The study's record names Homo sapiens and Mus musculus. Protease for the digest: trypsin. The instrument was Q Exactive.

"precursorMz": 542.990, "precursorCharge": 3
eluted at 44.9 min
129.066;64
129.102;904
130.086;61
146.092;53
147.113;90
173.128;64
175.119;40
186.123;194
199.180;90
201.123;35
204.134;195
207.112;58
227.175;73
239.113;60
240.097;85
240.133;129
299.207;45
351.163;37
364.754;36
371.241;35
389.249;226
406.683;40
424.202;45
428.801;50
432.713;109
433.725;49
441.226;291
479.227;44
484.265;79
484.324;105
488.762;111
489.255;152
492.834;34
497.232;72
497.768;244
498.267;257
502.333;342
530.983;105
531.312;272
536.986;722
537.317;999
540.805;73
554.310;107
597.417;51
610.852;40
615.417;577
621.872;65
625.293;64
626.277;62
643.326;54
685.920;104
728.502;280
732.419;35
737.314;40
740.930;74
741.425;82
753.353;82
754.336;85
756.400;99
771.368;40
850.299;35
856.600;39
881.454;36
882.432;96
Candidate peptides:
#1 QQKEEQKIILGKGK (99%)
Calculated monoisotopic mass: 1625.9465 Da
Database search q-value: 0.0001
Observed mass: 1625.948 Da
Order not fixed by the main ion series: G11-K12
Explained peaks: 537.32 [p-NH3+++], 129.10 [y1-H2O+], 536.99 [p-H2O+++], 615.42 [y6+], 502.33 [y5+], 441.23 [b7-H2O++], 728.50 [y7+], 498.27 [b8-H2O++ M+1], 497.77 [b8-H2O++], 389.25 [y4+], 204.13 [y2+], 186.12 [y2-H2O+], 554.31 [b9-H2O++], 685.92 [y12++], 882.43 [b7-NH3+], 199.18 [int II-CO], 147.11 [y1+], 240.10 [b2-NH3+], 754.34 [b6-NH3+], 741.43 [b13++ M+1], 753.35 [b6-H2O+], 740.93 [b13++], 227.18 [int II], 497.23 [b4-NH3+], 621.87 [y11++], 625.29 [b5-H2O+], 626.28 [b5-NH3+], 130.09 [y1-NH3+], 239.11 [b2-H2O+], 428.80 [y8++], 299.21 [int LGK], 771.37 [b6+], 610.85 [b10-H2O++], 856.60 [y8+], 364.75 [y7++], 881.45 [b7-H2O+], 371.24 [y4-H2O+], 732.42 [b13-NH3++], 492.83 [y9++]